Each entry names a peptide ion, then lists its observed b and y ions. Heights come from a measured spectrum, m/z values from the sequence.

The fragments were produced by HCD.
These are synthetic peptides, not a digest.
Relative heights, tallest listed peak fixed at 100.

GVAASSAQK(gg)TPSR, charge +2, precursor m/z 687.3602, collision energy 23
228.134 34 b3
299.171 24 b4
359.204 85 y3
386.203 24 b5
460.251 70 y4
473.235 18 b6
538.278 28 y9++
573.797 24 y10++
609.315 100 y11++
672.331 30 b8
702.389 33 y5
830.448 44 y6
901.485 53 y7
914.469 33 b9
988.517 67 y8
1015.517 61 b10
1075.549 78 y9
1146.586 19 y10

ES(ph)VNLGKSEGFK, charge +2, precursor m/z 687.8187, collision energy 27
147.113 26 y1
294.181 6 y2
351.203 23 y3
433.243 4 y8++
480.245 9 y4
490.264 35 y9++
539.798 14 y10++
567.277 34 y5
695.372 11 y6
752.394 100 y7
865.478 32 y8
979.521 47 y9
1078.589 4 y10

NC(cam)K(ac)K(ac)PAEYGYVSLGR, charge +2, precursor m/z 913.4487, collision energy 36
175.119 4 y1
232.140 3 y2
275.081 8 b2
345.224 2 y3
432.257 7 y4
445.186 24 b3
531.325 2 y5
615.292 2 b4
694.388 2 y6
751.410 7 y7
914.473 15 y8
1043.516 6 y9
1114.553 5 y10
1211.605 100 y11
1381.711 15 y12
1551.817 3 y13

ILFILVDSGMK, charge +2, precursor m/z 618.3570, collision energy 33
147.113 9 y1
227.175 95 b2
278.153 3 y2
335.175 7 y3
374.244 46 b3
422.207 33 y4
487.328 7 b4
537.234 29 y5
636.302 48 y6
749.386 95 y7
862.470 54 y8
1009.539 100 y9
1122.623 15 y10

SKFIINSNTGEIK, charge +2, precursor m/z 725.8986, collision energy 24
147.113 20 y1
216.134 80 b2
260.197 30 y2
363.203 40 b3
476.287 50 b4
589.371 30 b5
661.352 10 y6
748.384 30 y7
862.427 80 y8
975.511 100 y9
1088.595 60 y10
1191.600 20 b11
1235.663 90 y11
1304.684 10 b12

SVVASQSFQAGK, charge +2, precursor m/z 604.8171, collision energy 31
147.113 10 y1
187.108 100 b2
204.134 16 y2
275.171 21 y3
286.176 54 b3
357.213 11 b4
383.198 2 y7++
403.230 11 y4
426.714 5 y8++
444.245 2 b5
462.233 3 y9++
511.767 9 y10++
550.298 17 y5
637.330 42 y6
659.336 1 b7
765.389 23 y7
852.421 88 y8
923.458 96 y9
1005.500 3 b10
1022.527 59 y10

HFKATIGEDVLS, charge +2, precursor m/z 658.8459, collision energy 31
110.071 7 immonium H
219.134 16 y2
285.135 7 b2
349.703 1 b6++
442.735 8 b8++
500.248 100 b9++
549.783 44 b10++
585.314 3 b5
606.325 9 b11++
698.398 6 b6
755.420 2 b7
884.462 6 b8
999.489 13 b9
1032.557 1 y10
1098.558 19 b10

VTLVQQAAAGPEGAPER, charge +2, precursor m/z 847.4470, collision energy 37
175.119 32 y1
201.123 27 b2
304.162 3 y2
314.207 34 b3
401.214 47 y3
406.698 1 y8++
413.276 16 b4
472.251 10 y4
529.273 62 y5
541.334 4 b5
658.315 3 y6
669.393 3 b6
740.430 3 b7
755.368 38 y7
812.390 100 y8
883.427 79 y9
954.464 92 y10
1025.501 94 y11
1153.560 56 y12
1281.618 52 y13
1380.687 16 y14
1493.771 3 y15

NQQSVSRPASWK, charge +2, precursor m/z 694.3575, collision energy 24
147.113 35 y1
243.109 75 b2
333.192 25 y2
371.167 25 b3
420.224 14 y3
458.199 10 b4
573.307 55 y10++
588.314 59 y5
621.305 8 b11++
637.336 48 y11++
644.300 7 b6
744.415 11 y6
800.401 73 b7
831.447 69 y7
930.516 37 y8
968.491 12 b9
1017.548 100 y9
1055.523 40 b10
1145.606 83 y10
1241.602 37 b11

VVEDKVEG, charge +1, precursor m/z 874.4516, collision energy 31
199.144 37 b2
328.187 14 b3
432.245 22 y4
443.214 30 b4
547.272 20 y5
571.309 43 b5
670.377 100 b6
676.315 14 y6
799.420 33 b7

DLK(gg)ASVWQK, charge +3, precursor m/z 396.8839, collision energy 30
138.089 2 y2++
147.113 30 y1
229.118 24 b2
236.132 12 b3++
275.171 31 y2
280.663 3 y4++
461.251 100 y3
471.256 41 b3
480.767 10 y7++
542.293 8 b4
560.319 30 y4
629.325 14 b5
647.351 51 y5
718.388 37 y6

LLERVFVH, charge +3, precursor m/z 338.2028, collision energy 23
156.077 23 y1
227.175 3 b2
255.145 2 y2
329.195 3 y5++
393.716 53 y6++
450.259 100 y7++

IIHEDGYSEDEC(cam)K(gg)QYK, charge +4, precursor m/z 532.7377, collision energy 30
147.113 57 y1
227.175 5 b2
247.142 1 b4++
304.656 9 b5++
310.176 58 y2
333.166 6 b6++
340.690 3 y4++
364.234 25 b3
414.698 2 b7++
420.705 19 y5++
434.187 4 y9+++
438.235 32 y3
458.214 6 b8++
485.227 9 y6++
493.277 10 b4
542.740 50 y7++
580.249 27 b10++
607.261 20 y8++
608.304 16 b5
634.592 25 y14+++
650.777 77 y9++
665.325 100 b6
672.286 29 y15+++
680.373 35 y4
732.309 8 y10++
760.820 5 y11++
828.389 36 b7
840.403 42 y5
882.854 6 y13++
915.421 7 b8
969.446 18 y6
1044.463 2 b9
1084.473 34 y7
1159.490 3 b10
1213.515 3 y8
1300.547 2 y9

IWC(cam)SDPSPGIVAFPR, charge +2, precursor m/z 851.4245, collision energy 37
175.119 4 y1
272.172 27 y2
300.171 20 b2
419.240 5 y3
428.756 3 y8++
460.201 4 b3
490.277 7 y4
589.346 10 y5
702.430 1 y6
759.451 3 y7
856.504 21 y8
943.536 6 y9
1040.589 100 y10
1155.616 4 y11
1242.648 7 y12
1402.678 8 y13